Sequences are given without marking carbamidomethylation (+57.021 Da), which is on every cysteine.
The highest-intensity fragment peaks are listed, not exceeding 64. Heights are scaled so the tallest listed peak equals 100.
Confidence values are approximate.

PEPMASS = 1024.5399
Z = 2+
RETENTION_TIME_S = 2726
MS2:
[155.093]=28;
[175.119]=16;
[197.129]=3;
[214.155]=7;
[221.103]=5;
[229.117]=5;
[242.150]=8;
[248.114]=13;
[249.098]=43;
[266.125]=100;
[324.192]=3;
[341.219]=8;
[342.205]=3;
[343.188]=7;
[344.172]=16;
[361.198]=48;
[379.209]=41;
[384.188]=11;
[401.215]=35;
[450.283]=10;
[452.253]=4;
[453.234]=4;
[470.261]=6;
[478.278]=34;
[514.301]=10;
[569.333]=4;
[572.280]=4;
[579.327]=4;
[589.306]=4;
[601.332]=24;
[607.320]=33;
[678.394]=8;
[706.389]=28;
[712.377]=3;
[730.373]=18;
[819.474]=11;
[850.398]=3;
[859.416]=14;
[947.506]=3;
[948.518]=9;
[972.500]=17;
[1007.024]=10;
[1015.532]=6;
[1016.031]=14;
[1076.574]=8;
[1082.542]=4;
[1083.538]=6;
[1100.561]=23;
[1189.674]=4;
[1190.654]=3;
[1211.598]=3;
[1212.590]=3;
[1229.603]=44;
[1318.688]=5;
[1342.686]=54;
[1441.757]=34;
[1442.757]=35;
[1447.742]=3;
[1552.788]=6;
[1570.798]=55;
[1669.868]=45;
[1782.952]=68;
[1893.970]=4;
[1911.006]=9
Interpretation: HQLVEVIEQLEESLPER [0.99]
Chemical formula: C89H146N24O31
Monoisotopic mass: 2047.0586 Da
Matched intensity: 90%
Bond coverage: 15 of 16
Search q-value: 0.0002
Precursor neutral mass: 2047.065 Da
Residues the ladder does not order: P15-E16
Assigned peaks: 266.13: b2, 1782.95: y15, 1570.80: y13, 1342.69: y11, 361.20: b3-H2O, 1669.87: y14, 1229.60: y10, 249.10: b2-NH3, 379.21: b3, 1442.76: y12 isotope, 401.22: y3, 1441.76: y12, 478.28: b4, 607.32: b5, 706.39: b6, 601.33: y5, 1100.56: y9, 730.37: y6, 972.50: y8, 175.12: y1, 859.42: y7, 1016.03: p-NH3 2+, 248.11: b2-H2O, 384.19: y3-NH3, 819.47: b7, 514.30: y4, 450.28: a4, 948.52: b8, 1911.01: y16, 242.15: int(QL), 1076.57: b9, 678.39: a6, 341.22: int(QLV), 214.16: int(QL-CO), 470.26: int(QLVE), 1083.54: y9-NH3, 1552.79: y13-H2O, 1015.53: p-H2O 2+, 229.12: int(VE), 1082.54: y9-H2O, 1893.97: y16-NH3, 579.33: a5, 589.31: b5-H2O, 342.21: int(LVE), 1211.60: y10-H2O, 324.19: int(LVE-H2O), 712.38: y12-H2O 2+, 1447.74: b12

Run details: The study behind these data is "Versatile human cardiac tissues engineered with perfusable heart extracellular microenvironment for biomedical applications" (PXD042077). Organism of origin: Sus scrofa domesticus. Experimental condition: material: decellularized heart extracellular matrix hydrogel. Proteins were digested with trypsin. MS instrument: Q Exactive HF | fragmentation: HCD.